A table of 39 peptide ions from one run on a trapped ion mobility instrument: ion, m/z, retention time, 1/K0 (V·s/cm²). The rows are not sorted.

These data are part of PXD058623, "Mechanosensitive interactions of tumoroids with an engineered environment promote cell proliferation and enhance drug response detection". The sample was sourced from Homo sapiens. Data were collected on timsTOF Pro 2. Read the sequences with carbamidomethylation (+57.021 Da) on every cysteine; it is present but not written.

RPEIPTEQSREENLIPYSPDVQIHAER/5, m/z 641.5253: 26.8 min, 1/K0 0.895
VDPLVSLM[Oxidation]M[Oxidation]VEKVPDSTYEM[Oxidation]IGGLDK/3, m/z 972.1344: 37.8 min, 1/K0 1.149
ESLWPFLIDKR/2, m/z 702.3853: 37.0 min, 1/K0 0.968
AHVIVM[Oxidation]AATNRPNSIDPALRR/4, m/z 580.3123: 15.7 min, 1/K0 0.839
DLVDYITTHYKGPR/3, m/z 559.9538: 33.1 min, 1/K0 0.840
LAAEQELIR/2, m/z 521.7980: 20.4 min, 1/K0 0.822
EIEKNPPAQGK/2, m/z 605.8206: 5.6 min, 1/K0 0.861
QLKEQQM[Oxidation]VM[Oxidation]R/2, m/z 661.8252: 6.2 min, 1/K0 0.925
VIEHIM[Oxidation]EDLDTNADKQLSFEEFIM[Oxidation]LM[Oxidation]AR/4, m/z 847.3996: 37.0 min, 1/K0 1.024
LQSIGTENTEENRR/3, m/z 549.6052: 9.2 min, 1/K0 0.789
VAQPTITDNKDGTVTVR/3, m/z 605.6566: 15.9 min, 1/K0 0.824
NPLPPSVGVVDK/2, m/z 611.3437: 22.5 min, 1/K0 0.892
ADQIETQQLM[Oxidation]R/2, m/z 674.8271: 13.7 min, 1/K0 0.924
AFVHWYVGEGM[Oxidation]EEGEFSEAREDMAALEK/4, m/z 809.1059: 34.2 min, 1/K0 0.993
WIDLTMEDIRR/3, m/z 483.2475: 31.9 min, 1/K0 0.782
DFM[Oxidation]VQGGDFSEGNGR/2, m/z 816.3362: 22.3 min, 1/K0 0.989
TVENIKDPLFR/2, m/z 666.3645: 23.5 min, 1/K0 0.952
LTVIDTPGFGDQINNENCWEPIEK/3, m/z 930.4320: 37.2 min, 1/K0 0.962
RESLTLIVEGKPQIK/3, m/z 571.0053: 22.9 min, 1/K0 0.871
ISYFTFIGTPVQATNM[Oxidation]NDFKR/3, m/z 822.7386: 35.4 min, 1/K0 1.031
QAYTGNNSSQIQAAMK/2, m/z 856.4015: 16.2 min, 1/K0 1.006
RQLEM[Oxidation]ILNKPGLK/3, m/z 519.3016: 16.6 min, 1/K0 0.789
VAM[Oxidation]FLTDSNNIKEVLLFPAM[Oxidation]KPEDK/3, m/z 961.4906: 35.5 min, 1/K0 1.157
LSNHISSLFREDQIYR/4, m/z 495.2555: 27.2 min, 1/K0 0.781
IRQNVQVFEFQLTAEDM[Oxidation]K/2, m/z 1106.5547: 31.5 min, 1/K0 1.197
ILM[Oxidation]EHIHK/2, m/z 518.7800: 7.4 min, 1/K0 0.825
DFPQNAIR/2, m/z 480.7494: 18.3 min, 1/K0 0.811
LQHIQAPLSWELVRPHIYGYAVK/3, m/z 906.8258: 33.7 min, 1/K0 1.057
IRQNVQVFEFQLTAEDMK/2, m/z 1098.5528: 33.6 min, 1/K0 1.199
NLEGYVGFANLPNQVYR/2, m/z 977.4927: 35.7 min, 1/K0 1.124
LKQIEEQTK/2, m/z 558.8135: 6.8 min, 1/K0 0.856
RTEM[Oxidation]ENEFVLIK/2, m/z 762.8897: 24.2 min, 1/K0 1.021
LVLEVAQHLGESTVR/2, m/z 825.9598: 29.4 min, 1/K0 1.100
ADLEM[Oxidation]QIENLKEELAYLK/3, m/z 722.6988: 42.0 min, 1/K0 0.893
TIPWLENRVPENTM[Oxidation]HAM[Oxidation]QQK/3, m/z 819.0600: 24.0 min, 1/K0 0.974
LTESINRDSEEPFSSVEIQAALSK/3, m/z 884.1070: 33.0 min, 1/K0 1.073
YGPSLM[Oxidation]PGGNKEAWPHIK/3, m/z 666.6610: 22.4 min, 1/K0 0.869
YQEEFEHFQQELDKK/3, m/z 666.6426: 23.7 min, 1/K0 0.870
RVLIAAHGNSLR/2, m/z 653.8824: 10.9 min, 1/K0 0.917